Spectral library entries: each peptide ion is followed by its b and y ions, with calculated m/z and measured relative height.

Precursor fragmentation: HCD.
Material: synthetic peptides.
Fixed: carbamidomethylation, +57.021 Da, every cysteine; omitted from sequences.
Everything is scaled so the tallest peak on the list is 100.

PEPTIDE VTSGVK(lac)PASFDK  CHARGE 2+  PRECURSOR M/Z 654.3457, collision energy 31
1) 147.113 ... 18.6 (y1)
2) 201.123 ... 21.9 (b2)
3) 288.155 ... 1.1 (b3)
4) 345.177 ... 9.3 (b4)
5) 409.208 ... 6.5 (y3)
6) 432.727 ... 7.7 (y7^2+)
7) 444.245 ... 13.8 (b5)
8) 482.261 ... 6.6 (y8^2+)
9) 496.240 ... 8.6 (y4)
10) 567.277 ... 5.8 (y5)
11) 604.812 ... 2.2 (y11^2+)
12) 644.361 ... 0.9 (b6)
13) 664.330 ... 100.0 (y6)
14) 741.414 ... 0.3 (b7)
15) 864.446 ... 39.2 (y7)
16) 963.515 ... 6.5 (y8)
17) 1020.536 ... 11.3 (y9)
18) 1107.568 ... 42.5 (y10)
19) 1161.579 ... 2.0 (b11)
20) 1208.616 ... 3.0 (y11)

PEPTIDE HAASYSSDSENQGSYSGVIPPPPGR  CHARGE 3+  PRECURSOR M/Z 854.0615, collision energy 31
1) 165.100 ... 0.4 (y3^2+)
2) 175.119 ... 6.9 (y1)
3) 209.103 ... 6.1 (b2)
4) 213.627 ... 2.0 (y4^2+)
5) 232.140 ... 0.2 (y2)
6) 262.153 ... 13.5 (y5^2+)
7) 280.140 ... 2.4 (b3)
8) 310.679 ... 46.2 (y6^2+)
9) 367.172 ... 3.2 (b4)
10) 367.221 ... 0.9 (y7^2+)
11) 426.246 ... 15.0 (y4)
12) 453.683 ... 1.2 (b9^2+)
13) 523.299 ... 15.3 (y5)
14) 530.236 ... 6.4 (b5)
15) 617.268 ... 3.8 (b6)
16) 620.352 ... 100.0 (y6)
17) 639.255 ... 5.8 (b12^2+)
18) 642.341 ... 1.9 (y13^2+)
19) 667.766 ... 4.9 (b13^2+)
20) 704.300 ... 2.0 (b7)
21) 711.282 ... 1.6 (b14^2+)
22) 733.436 ... 9.9 (y7)
23) 792.813 ... 1.0 (b15^2+)
24) 819.327 ... 7.2 (b8)
25) 832.504 ... 1.8 (y8)
26) 864.840 ... 0.6 (b17^2+)
27) 889.525 ... 6.3 (y9)
28) 914.374 ... 1.0 (b18^2+)
29) 976.557 ... 6.4 (y10)
30) 1035.401 ... 4.0 (b10)
31) 1116.496 ... 0.2 (b22^2+)
32) 1139.621 ... 1.8 (y11)
33) 1149.444 ... 3.5 (b11)
34) 1176.541 ... 0.4 (y23^2+)
35) 1193.533 ... 0.3 (b24^2+)
36) 1226.653 ... 0.5 (y12)
37) 1277.503 ... 6.1 (b12)
38) 1283.674 ... 1.5 (y13)
39) 1334.524 ... 3.1 (b13)
40) 1421.556 ... 3.4 (b14)
41) 1584.620 ... 1.0 (b15)
42) 1671.652 ... 0.6 (b16)
43) 1728.673 ... 1.3 (b17)
44) 1827.742 ... 0.3 (b18)
45) 1940.826 ... 1.2 (b19)

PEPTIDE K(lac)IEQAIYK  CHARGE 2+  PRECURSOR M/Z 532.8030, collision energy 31
1) 147.113 ... 39.5 (y1)
2) 310.176 ... 49.4 (y2)
3) 314.207 ... 28.4 (b2)
4) 321.676 ... 0.8 (b5^2+)
5) 376.203 ... 0.3 (y6^2+)
6) 378.219 ... 0.3 (b6^2+)
7) 423.260 ... 8.7 (y3)
8) 443.250 ... 13.4 (b3)
9) 494.297 ... 10.5 (y4)
10) 571.309 ... 3.7 (b4)
11) 622.356 ... 11.4 (y5)
12) 642.346 ... 17.3 (b5)
13) 751.398 ... 100.0 (y6)
14) 755.430 ... 4.9 (b6)
15) 864.483 ... 35.2 (y7)
16) 918.493 ... 2.1 (b7)

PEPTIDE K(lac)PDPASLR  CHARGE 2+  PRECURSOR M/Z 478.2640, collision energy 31
1) 175.119 ... 17.4 (y1)
2) 272.166 ... 10.7 (y5^2+)
3) 288.203 ... 8.8 (y2)
4) 298.176 ... 15.4 (b2)
5) 329.680 ... 0.7 (y6^2+)
6) 375.235 ... 3.3 (y3)
7) 378.206 ... 23.9 (y7^2+)
8) 413.203 ... 25.5 (b3)
9) 543.325 ... 100.0 (y5)
10) 658.352 ... 19.5 (y6)
11) 668.325 ... 1.0 (b6)
12) 755.405 ... 54.8 (y7)
13) 781.409 ... 0.7 (b7)

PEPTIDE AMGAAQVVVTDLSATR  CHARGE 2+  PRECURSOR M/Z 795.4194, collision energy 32
1) 175.119 ... 56.5 (y1)
2) 203.085 ... 8.9 (b2)
3) 260.106 ... 26.9 (b3)
4) 331.143 ... 42.8 (b4)
5) 347.204 ... 24.8 (y3)
6) 402.181 ... 27.6 (b5)
7) 434.236 ... 17.7 (y4)
8) 481.269 ... 21.1 (y9^2+)
9) 530.239 ... 11.2 (b6)
10) 530.803 ... 5.5 (y10^2+)
11) 629.308 ... 19.0 (b7)
12) 662.347 ... 11.2 (y6)
13) 728.376 ... 11.5 (b8)
14) 763.394 ... 47.0 (y7)
15) 862.463 ... 67.3 (y8)
16) 961.531 ... 100.0 (y9)
17) 1043.519 ... 1.7 (b11)
18) 1060.600 ... 57.7 (y10)
19) 1188.658 ... 26.3 (y11)
20) 1259.695 ... 18.7 (y12)
21) 1330.733 ... 3.2 (y13)
22) 1387.754 ... 14.2 (y14)

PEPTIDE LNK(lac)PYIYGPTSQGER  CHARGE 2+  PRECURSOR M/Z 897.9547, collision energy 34
1) 175.119 ... 14.3 (y1)
2) 228.134 ... 8.6 (b2)
3) 361.183 ... 3.8 (y3)
4) 428.250 ... 43.8 (b3)
5) 774.374 ... 13.6 (y7)
6) 801.451 ... 4.9 (b6)
7) 831.396 ... 47.0 (y8)
8) 964.514 ... 5.4 (b7)
9) 994.459 ... 56.1 (y9)
10) 1107.543 ... 19.1 (y10)
11) 1270.606 ... 14.7 (y11)
12) 1367.659 ... 100.0 (y12)

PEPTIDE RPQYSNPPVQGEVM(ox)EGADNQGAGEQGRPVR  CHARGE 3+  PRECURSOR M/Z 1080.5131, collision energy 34
1) 175.119 ... 21.6 (y1)
2) 254.161 ... 3.8 (b2)
3) 356.714 ... 18.8 (y6^2+)
4) 371.240 ... 23.3 (y3)
5) 373.683 ... 3.0 (b6^2+)
6) 422.209 ... 2.9 (b7^2+)
7) 513.776 ... 8.3 (y10^2+)
8) 520.270 ... 2.2 (b9^2+)
9) 545.283 ... 2.1 (b4)
10) 577.805 ... 4.2 (y11^2+)
11) 584.299 ... 3.0 (b10^2+)
12) 584.363 ... 3.4 (y5)
13) 612.810 ... 1.9 (b11^2+)
14) 632.315 ... 3.6 (b5)
15) 634.826 ... 100.0 (y12^2+)
16) 677.331 ... 3.9 (b12^2+)
17) 692.340 ... 4.7 (y13^2+)
18) 712.421 ... 3.1 (y6)
19) 726.865 ... 1.8 (b13^2+)
20) 746.358 ... 32.5 (b6)
21) 756.369 ... 22.4 (y15^2+)
22) 820.890 ... 3.0 (y16^2+)
23) 843.411 ... 2.5 (b7)
24) 969.522 ... 1.9 (y9)
25) 1026.544 ... 2.7 (y10)
26) 1039.532 ... 12.8 (b9)
27) 1167.591 ... 9.3 (b10)
28) 1199.064 ... 2.7 (y23^2+)
29) 1268.645 ... 3.6 (y12)
30) 1353.655 ... 11.8 (b12)
31) 1452.723 ... 5.7 (b13)
32) 1454.709 ... 2.1 (y14)
33) 1511.731 ... 6.5 (y15)
34) 1971.886 ... 3.3 (b18)

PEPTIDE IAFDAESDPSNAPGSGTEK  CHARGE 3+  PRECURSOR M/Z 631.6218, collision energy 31
1) 147.113 ... 32.3 (y1)
2) 185.128 ... 30.2 (b2)
3) 276.155 ... 5.0 (y2)
4) 332.197 ... 3.8 (b3)
5) 338.169 ... 40.1 (y7^2+)
6) 373.688 ... 3.3 (y8^2+)
7) 377.203 ... 6.1 (y3)
8) 434.225 ... 6.1 (y4)
9) 447.224 ... 6.1 (b4)
10) 521.257 ... 10.8 (y5)
11) 522.751 ... 13.3 (y11^2+)
12) 578.278 ... 15.6 (y6)
13) 580.265 ... 1.4 (y12^2+)
14) 623.781 ... 2.0 (y13^2+)
15) 647.304 ... 3.7 (b6)
16) 675.331 ... 100.0 (y7)
17) 734.336 ... 4.2 (b7)
18) 746.368 ... 7.1 (y8)
19) 781.334 ... 4.7 (y16^2+)
20) 849.362 ... 15.8 (b8)
21) 854.868 ... 0.3 (y17^2+)
22) 860.411 ... 14.0 (y9)
23) 947.443 ... 4.8 (y10)
24) 1033.447 ... 2.8 (b10)
25) 1044.496 ... 9.5 (y11)
26) 1147.490 ... 2.1 (b11)
27) 1218.527 ... 2.0 (b12)
28) 1372.602 ... 0.7 (b14)

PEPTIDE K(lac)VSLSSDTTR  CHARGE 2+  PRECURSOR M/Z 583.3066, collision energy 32
1) 175.119 ... 8.0 (y1)
2) 276.167 ... 2.0 (y2)
3) 300.192 ... 19.7 (b2)
4) 377.214 ... 6.2 (y3)
5) 387.224 ... 15.0 (b3)
6) 395.203 ... 0.5 (b7^2+)
7) 492.241 ... 1.4 (y4)
8) 579.273 ... 9.9 (y5)
9) 587.340 ... 0.8 (b5)
10) 666.305 ... 22.3 (y6)
11) 779.389 ... 13.5 (y7)
12) 866.421 ... 100.0 (y8)
13) 965.490 ... 11.2 (y9)

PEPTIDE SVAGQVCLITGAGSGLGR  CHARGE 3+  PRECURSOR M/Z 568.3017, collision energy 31
1) 175.119 ... 77.0 (y1)
2) 187.108 ... 100.0 (b2)
3) 258.145 ... 52.0 (b3)
4) 309.172 ... 5.8 (y7^2+)
5) 315.166 ... 17.9 (b4)
6) 388.206 ... 26.7 (y9^2+)
7) 402.246 ... 22.5 (y4)
8) 489.278 ... 10.8 (y5)
9) 546.299 ... 76.7 (y6)
10) 581.306 ... 5.2 (y12^2+)
11) 617.337 ... 37.1 (y7)
12) 674.358 ... 58.5 (y8)
13) 702.324 ... 21.3 (b7)
14) 758.899 ... 2.4 (y16^2+)
15) 775.406 ... 85.4 (y9)
16) 815.408 ... 29.4 (b8)
17) 888.490 ... 19.0 (y10)
18) 1029.540 ... 0.8 (b10)
19) 1161.604 ... 6.7 (y12)
20) 1260.673 ... 1.9 (y13)

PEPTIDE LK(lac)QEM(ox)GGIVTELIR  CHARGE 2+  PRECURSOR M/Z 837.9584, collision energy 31
1) 175.119 ... 64.7 (y1)
2) 288.203 ... 21.8 (y2)
3) 314.207 ... 100.0 (b2)
4) 401.287 ... 31.9 (y3)
5) 442.266 ... 32.3 (b3)
6) 530.330 ... 12.4 (y4)
7) 571.309 ... 20.5 (b4)
8) 617.329 ... 3.0 (y11^2+)
9) 631.377 ... 38.4 (y5)
10) 637.818 ... 1.1 (b11^2+)
11) 694.361 ... 1.4 (b12^2+)
12) 718.344 ... 4.4 (b5)
13) 730.446 ... 43.7 (y6)
14) 775.365 ... 4.4 (b6)
15) 781.416 ... 15.0 (y13^2+)
16) 832.387 ... 7.5 (b7)
17) 843.530 ... 7.3 (y7)
18) 900.551 ... 17.4 (y8)
19) 945.471 ... 6.6 (b8)
20) 957.573 ... 58.3 (y9)
21) 1104.608 ... 42.7 (y10)
22) 1233.651 ... 30.5 (y11)
23) 1274.630 ... 3.9 (b11)
24) 1361.709 ... 40.8 (y12)
25) 1387.714 ... 1.0 (b12)

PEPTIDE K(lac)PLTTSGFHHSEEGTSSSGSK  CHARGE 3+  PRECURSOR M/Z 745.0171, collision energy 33
1) 147.113 ... 30.7 (y1)
2) 234.145 ... 16.2 (y2)
3) 291.166 ... 25.3 (y3)
4) 298.176 ... 52.3 (b2)
5) 378.198 ... 28.8 (y4)
6) 379.208 ... 59.2 (b7^2+)
7) 411.260 ... 82.1 (b3)
8) 465.230 ... 12.9 (y5)
9) 512.308 ... 11.7 (b4)
10) 552.262 ... 14.2 (y6)
11) 596.757 ... 35.0 (y12^2+)
12) 665.287 ... 15.7 (y13^2+)
13) 710.332 ... 32.9 (y8)
14) 810.848 ... 8.4 (y16^2+)
15) 839.374 ... 24.2 (y9)
16) 861.372 ... 34.3 (y17^2+)
17) 911.896 ... 100.0 (y18^2+)
18) 968.417 ... 86.0 (y10)
19) 968.438 ... 86.0 (y19^2+)
20) 1016.964 ... 84.3 (y20^2+)
21) 1041.536 ... 26.0 (b9)
22) 1055.449 ... 87.9 (y11)
23) 1192.508 ... 38.0 (y12)
24) 1329.567 ... 18.0 (y13)

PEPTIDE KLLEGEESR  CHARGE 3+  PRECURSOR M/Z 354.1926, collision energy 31
1) 131.579 ... 0.5 (y2^2+)
2) 175.119 ... 44.0 (y1)
3) 242.186 ... 10.4 (b2)
4) 242.660 ... 2.4 (b4^2+)
5) 260.622 ... 0.1 (y4^2+)
6) 262.151 ... 60.3 (y2)
7) 289.132 ... 0.5 (y5^2+)
8) 335.692 ... 15.8 (b6^2+)
9) 353.654 ... 0.4 (y6^2+)
10) 355.270 ... 35.6 (b3)
11) 391.194 ... 100.0 (y3)
12) 484.313 ... 13.4 (b4)
13) 520.236 ... 11.0 (y4)
14) 541.334 ... 15.6 (b5)
15) 577.258 ... 16.1 (y5)
16) 670.377 ... 9.7 (b6)
17) 706.300 ... 2.2 (y6)
18) 799.420 ... 0.5 (b7)